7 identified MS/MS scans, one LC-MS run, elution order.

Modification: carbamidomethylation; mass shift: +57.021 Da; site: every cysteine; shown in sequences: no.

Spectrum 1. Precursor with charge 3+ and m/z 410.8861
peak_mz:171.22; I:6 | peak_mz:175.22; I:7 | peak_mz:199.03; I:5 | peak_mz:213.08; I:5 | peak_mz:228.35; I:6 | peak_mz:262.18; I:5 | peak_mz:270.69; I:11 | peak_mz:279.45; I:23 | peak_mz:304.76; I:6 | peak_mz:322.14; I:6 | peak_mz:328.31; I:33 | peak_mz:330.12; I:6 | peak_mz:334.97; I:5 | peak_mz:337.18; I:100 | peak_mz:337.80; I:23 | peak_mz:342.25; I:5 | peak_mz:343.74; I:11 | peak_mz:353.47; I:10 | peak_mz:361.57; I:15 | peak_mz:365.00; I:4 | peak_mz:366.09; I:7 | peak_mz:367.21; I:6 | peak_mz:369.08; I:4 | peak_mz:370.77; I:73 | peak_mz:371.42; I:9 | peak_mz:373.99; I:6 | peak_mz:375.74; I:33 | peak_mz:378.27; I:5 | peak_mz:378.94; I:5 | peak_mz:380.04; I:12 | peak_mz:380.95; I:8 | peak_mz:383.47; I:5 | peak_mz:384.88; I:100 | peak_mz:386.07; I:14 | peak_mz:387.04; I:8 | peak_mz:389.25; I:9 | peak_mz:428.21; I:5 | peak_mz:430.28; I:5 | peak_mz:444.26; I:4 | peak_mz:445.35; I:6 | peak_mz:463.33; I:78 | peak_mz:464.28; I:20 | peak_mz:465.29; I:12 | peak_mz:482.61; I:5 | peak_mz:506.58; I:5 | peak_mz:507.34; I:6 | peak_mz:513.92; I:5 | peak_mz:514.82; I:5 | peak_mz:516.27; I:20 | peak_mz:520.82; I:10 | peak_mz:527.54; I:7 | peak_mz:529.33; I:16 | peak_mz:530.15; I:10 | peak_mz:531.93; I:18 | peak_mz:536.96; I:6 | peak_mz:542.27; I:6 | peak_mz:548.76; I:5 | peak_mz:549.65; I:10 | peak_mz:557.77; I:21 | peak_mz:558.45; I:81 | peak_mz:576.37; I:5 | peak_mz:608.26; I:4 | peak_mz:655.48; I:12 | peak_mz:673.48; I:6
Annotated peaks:
  463.33 y4
  576.37 y5
  673.48 y6
  337.18 y6^2
  342.25 b3
  558.45 b5
  655.48 b6
  328.31 b6^2
  384.88 b7^2
  270.69 b5-H2O^2
  375.74 b7-H2O^2
  464.28 y4 iso1
First choice: RQGTDPISQTK
Conf.: very strong, 99%
Order not fixed by the main ion series: R1-G3, T4-D5, S8-K11

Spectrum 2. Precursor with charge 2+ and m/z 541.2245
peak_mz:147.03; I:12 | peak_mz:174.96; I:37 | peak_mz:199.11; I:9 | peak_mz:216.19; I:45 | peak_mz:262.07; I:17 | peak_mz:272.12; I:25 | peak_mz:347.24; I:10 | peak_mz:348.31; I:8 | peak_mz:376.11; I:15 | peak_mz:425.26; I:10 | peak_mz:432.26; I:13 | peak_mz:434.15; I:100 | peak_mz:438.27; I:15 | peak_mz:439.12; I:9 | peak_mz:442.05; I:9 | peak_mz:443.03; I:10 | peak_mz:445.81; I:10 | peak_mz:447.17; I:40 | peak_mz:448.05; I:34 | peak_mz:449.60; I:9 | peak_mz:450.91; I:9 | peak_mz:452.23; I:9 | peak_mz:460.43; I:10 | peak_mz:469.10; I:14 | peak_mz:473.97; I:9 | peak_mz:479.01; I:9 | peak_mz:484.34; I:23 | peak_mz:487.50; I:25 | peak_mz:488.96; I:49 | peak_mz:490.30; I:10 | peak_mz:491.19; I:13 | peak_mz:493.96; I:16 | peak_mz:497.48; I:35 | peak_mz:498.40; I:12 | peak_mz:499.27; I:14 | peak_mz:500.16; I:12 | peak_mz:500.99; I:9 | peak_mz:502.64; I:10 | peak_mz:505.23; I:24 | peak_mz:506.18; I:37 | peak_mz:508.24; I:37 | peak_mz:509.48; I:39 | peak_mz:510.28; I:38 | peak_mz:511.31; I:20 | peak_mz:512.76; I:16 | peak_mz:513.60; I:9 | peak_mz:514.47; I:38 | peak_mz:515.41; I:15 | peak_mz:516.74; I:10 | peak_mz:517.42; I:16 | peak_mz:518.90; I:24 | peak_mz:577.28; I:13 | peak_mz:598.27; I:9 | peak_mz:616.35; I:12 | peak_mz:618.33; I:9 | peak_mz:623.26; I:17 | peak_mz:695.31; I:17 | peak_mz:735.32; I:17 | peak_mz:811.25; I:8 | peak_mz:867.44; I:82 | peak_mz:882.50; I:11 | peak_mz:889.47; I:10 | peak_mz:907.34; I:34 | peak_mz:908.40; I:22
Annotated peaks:
  262.07 y2
  577.28 y4
  735.32 y6
  907.34 y8
  174.96 b2
  505.23 b6
  376.11 a5
  147.03 y1 or a2
  908.40 y8 iso1
First choice: SSGDGTEWDK
Conf.: very strong, 99%
Order not fixed by the main ion series: G3-D4, G5-T6, E7-W8, D9-K10

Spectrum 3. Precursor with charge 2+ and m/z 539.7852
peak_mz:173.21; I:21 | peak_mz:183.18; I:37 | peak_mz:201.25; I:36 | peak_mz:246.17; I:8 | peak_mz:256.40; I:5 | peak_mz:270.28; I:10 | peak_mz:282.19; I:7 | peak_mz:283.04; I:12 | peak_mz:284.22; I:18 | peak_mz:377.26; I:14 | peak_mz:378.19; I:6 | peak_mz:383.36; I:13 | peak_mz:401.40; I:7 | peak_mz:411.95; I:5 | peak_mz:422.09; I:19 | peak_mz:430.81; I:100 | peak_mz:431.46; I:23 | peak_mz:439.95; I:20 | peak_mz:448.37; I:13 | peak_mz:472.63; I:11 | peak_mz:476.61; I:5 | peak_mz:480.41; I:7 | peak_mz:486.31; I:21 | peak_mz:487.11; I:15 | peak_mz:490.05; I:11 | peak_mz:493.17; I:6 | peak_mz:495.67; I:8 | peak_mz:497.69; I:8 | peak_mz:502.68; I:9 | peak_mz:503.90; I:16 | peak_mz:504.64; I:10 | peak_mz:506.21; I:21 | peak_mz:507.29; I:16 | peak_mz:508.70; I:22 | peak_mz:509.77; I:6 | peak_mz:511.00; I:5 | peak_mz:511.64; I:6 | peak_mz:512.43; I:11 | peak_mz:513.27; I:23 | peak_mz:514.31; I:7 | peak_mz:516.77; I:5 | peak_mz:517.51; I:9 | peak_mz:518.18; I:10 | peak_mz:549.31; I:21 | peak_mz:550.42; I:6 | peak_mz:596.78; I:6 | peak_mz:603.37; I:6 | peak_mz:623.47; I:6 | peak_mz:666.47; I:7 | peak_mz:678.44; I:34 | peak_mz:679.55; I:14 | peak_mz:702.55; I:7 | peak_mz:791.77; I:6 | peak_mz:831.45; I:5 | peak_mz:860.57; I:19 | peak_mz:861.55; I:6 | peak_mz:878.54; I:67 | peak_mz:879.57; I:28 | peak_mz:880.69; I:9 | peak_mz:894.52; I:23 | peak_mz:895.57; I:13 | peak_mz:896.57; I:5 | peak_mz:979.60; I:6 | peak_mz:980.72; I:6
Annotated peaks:
  377.26 y3
  448.37 y4
  549.31 y5
  678.44 y6
  878.54 y8
  439.95 y8^2
  979.60 y9
  201.25 b2
  401.40 b4
  702.55 b7
  860.57 y8-H2O
  430.81 y8-H2O^2
  183.18 b2-H2O
  270.28 b3-H2O
  383.36 b4-H2O
  512.43 b5-H2O
  173.21 a2
  603.37 a6
  550.42 y5 iso1
  679.55 y6 iso1
  879.57 y8 iso1
First choice: VTSLETATEK
Conf.: very strong, 99%
Order not fixed by the main ion series: S3-L4, T8-K10

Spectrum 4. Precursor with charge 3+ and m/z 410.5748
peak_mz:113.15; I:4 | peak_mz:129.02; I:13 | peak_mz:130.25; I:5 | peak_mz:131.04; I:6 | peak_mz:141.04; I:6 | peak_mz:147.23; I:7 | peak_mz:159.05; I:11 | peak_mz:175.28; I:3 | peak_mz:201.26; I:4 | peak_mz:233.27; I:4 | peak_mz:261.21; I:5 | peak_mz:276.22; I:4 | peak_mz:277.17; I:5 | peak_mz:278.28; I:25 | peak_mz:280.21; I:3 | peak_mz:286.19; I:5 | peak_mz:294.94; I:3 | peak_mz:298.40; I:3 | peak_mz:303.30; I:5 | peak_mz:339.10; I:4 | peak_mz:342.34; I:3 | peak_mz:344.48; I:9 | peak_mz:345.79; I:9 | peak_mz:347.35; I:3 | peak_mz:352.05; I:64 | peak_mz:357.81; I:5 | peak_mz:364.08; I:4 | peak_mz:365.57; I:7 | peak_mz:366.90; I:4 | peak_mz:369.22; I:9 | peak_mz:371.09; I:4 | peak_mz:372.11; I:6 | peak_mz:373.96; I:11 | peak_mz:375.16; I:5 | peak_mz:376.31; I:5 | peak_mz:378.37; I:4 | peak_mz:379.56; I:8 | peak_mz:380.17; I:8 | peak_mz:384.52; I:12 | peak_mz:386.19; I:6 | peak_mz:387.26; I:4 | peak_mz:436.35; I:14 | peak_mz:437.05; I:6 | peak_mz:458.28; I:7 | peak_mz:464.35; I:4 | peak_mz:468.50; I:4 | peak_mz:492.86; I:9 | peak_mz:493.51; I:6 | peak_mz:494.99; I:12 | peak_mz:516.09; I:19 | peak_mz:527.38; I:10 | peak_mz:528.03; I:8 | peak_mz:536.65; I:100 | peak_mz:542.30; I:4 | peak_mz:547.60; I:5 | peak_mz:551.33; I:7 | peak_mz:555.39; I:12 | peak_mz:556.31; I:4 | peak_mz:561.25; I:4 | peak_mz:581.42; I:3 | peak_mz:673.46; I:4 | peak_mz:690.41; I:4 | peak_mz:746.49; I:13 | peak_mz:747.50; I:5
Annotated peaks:
  147.23 y1
  458.28 y4
  555.39 y5
  278.28 y5^2
  436.35 y8^2
  492.86 y9^2
  536.65 y10^2
  159.05 b2
  129.02 y1-H2O
  527.38 y10-H2O^2
  352.05 y10-H2O^3
  131.04 a2
  556.31 y5 iso1
First choice: GTSISTKPPLTK
Conf.: strong, 90%
Order not fixed by the main ion series: G1-T2, S5-K7, P9-T11

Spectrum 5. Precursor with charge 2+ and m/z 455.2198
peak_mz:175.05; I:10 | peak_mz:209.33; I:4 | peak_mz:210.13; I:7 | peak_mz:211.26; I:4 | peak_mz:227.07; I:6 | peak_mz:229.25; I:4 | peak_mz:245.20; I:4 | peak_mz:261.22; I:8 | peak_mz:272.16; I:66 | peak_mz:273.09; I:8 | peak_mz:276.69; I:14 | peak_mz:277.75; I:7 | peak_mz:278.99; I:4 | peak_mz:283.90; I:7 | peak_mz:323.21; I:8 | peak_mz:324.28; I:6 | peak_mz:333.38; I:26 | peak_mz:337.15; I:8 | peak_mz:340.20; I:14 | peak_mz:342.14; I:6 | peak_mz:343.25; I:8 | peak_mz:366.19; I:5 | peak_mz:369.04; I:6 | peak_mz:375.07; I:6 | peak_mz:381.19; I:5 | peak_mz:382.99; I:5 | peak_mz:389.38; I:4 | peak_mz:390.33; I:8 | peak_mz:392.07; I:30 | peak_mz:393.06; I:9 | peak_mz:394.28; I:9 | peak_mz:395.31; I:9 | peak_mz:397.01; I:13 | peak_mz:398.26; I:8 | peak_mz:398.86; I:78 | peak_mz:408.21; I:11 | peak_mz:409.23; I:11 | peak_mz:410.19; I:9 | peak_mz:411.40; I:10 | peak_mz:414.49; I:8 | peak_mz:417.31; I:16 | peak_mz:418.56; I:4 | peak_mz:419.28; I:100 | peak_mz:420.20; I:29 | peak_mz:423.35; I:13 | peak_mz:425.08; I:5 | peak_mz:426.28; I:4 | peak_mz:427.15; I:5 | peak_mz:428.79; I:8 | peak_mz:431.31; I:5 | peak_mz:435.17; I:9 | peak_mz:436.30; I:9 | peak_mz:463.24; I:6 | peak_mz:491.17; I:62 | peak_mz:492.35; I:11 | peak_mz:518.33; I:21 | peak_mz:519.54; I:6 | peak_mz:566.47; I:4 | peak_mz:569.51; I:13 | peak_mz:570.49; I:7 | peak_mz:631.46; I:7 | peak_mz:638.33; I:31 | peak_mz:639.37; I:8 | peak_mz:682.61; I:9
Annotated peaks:
  175.05 y1
  272.16 y2
  419.28 y3
  518.33 y4
  333.38 y5^2
  398.86 y6^2
  245.20 b2
  392.07 b3
  491.17 b4
  638.33 b5
  227.07 b2-H2O
  393.06 b3 iso1
  420.20 y3 iso1
  492.35 b4 iso1
  639.37 b5 iso1
First choice: [Acetyl]-AMM[Oxidation]VFPR
Conf.: strong, 85%
Could also be: [Acetyl]-AM[Oxidation]MVFPR [very weak, 10%]
These differ only in where the modification sits.
Order not fixed by the main ion series: none

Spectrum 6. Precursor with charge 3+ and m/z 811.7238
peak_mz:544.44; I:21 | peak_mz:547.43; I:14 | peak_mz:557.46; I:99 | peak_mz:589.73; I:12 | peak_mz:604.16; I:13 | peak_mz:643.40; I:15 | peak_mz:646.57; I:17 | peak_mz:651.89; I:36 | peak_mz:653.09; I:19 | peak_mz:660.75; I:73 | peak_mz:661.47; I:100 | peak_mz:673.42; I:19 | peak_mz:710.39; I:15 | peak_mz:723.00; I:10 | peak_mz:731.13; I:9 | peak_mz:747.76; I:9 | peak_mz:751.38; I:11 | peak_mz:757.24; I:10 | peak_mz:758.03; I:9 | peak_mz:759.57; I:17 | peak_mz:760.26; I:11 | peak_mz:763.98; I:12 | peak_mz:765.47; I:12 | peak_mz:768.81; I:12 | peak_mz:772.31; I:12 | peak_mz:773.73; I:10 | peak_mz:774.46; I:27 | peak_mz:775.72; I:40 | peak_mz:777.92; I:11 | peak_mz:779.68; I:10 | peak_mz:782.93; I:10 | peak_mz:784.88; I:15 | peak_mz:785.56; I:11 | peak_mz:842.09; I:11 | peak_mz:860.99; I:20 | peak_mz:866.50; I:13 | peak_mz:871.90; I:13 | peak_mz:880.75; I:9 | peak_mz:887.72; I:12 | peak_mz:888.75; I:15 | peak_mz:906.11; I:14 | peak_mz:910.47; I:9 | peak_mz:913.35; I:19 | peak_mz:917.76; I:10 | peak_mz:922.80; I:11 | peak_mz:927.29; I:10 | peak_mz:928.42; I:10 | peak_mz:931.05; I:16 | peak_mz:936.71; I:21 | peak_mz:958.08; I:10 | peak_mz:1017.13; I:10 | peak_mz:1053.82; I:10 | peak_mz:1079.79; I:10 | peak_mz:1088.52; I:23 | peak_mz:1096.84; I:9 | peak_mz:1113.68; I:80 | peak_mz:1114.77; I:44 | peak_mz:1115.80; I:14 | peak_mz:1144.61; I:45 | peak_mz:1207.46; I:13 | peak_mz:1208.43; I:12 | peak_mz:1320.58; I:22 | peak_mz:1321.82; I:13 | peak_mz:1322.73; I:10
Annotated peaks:
  544.44 y5
  673.42 y6
  774.46 y7
  1113.68 y10
  557.46 y10^2
  751.38 y13^2
  1053.82 y18^2
  1207.46 b10
  1320.58 b11
  660.75 b11^2
  651.89 b11-H2O^2
  1114.77 y10 iso1
  1208.43 b10 iso1
First choice: QQADFDDLCNLPELTEGNLLK
Conf.: strong, 90%
Order not fixed by the main ion series: Q1-A3, D4-L8, C9-N10, P12-L14, G17-K21

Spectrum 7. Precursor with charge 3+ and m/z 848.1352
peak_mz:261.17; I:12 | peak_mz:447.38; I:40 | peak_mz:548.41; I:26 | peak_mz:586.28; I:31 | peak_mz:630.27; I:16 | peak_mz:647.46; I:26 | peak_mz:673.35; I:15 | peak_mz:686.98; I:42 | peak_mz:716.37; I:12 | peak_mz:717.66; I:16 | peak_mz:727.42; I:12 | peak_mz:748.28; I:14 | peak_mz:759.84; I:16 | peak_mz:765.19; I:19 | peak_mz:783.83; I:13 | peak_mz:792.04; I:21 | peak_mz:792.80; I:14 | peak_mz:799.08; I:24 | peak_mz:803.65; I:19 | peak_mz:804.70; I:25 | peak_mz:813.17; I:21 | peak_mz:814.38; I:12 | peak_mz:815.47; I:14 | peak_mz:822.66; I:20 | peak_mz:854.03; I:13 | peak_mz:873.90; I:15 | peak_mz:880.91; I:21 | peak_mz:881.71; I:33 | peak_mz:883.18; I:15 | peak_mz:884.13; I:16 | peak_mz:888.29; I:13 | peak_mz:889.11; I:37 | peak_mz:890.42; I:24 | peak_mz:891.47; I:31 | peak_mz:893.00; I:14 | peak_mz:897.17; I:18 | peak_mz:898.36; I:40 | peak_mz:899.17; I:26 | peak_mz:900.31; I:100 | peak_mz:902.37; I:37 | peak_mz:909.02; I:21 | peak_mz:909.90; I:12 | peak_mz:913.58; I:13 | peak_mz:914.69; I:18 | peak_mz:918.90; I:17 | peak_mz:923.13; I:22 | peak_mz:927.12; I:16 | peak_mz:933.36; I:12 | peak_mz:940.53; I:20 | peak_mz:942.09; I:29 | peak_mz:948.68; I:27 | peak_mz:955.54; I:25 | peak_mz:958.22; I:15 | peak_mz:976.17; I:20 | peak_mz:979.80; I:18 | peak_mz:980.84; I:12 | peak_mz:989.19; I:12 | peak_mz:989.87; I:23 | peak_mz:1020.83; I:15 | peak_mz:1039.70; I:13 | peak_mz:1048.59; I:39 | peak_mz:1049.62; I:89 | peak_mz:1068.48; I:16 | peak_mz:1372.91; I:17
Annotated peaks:
  261.17 y2
  447.38 y4
  548.41 y5
  647.46 y6
  586.28 y11^2
  799.08 y15^2
  1372.91 b12
  686.98 b12^2
  792.04 b14^2
  898.36 b16^2
  948.68 b17^2
  1048.59 b19^2
  889.11 b16-H2O^2
  989.19 b18-H2O^2
  1039.70 b19-H2O^2
First choice: EFFSQGIHSLLLPILVTVTGENK
Conf.: strong, 90%
Order not fixed by the main ion series: E1-H8, S9-L12, P13-I14, L15-V16, G20-E21, N22-K23

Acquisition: Source organism: Homo sapiens. Sample details: strain: 38HK (HPV38 E6/E7-transformed keratinocytes); material: nuclear protein extract; extract: tandem affinity purification (IgG then calmodulin). The digesting enzyme was trypsin. Instrument: LTQ Orbitrap Elite; fragmentation: CID. Low-resolution MS/MS; allow 0.5 m/z on fragment masses.